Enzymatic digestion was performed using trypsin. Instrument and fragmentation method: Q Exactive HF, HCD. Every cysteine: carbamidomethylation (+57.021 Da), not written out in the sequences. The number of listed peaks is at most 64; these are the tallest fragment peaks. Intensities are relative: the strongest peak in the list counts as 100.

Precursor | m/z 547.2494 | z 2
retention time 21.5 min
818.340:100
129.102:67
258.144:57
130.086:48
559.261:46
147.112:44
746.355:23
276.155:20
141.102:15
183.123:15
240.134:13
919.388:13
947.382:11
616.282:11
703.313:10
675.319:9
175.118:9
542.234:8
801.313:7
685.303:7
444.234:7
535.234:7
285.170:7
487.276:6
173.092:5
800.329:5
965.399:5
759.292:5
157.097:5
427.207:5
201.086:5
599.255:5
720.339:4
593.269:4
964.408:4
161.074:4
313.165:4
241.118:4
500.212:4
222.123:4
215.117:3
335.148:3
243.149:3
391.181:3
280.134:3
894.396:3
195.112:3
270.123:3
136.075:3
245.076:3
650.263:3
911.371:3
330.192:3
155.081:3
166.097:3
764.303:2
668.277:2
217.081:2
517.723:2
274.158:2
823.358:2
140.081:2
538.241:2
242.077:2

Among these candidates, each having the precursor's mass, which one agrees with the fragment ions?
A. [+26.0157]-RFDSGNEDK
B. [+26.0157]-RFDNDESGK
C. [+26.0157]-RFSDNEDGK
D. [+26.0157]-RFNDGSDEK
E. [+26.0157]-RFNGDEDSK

D, namely [+26.0157]-RFNDGSDEK.

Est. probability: 90%
Fragment ions: y1-H2O at 129.102; y1-NH3 at 130.086; y1 at 147.112; b1 at 183.123; internal DE-CO at 217.081; internal DE at 245.076; y2-H2O at 258.144; y2 at 276.155; b4^2 at 280.134; b2-NH3 at 313.165; b2 at 330.192; y3 at 391.181; b3-NH3 at 427.207; b3 at 444.234; y5 at 535.234; p-H2O^2 at 538.241; b4-NH3 at 542.234; b4 at 559.261; b5-NH3 at 599.255; b5 at 616.282; y6 at 650.263; a6 at 675.319; b6-H2O at 685.303; b6 at 703.313; y7 at 764.303; b7-H2O at 800.329; b7-NH3 at 801.313; b7 at 818.340; y8 at 911.371; a8 at 919.388; b8 at 947.382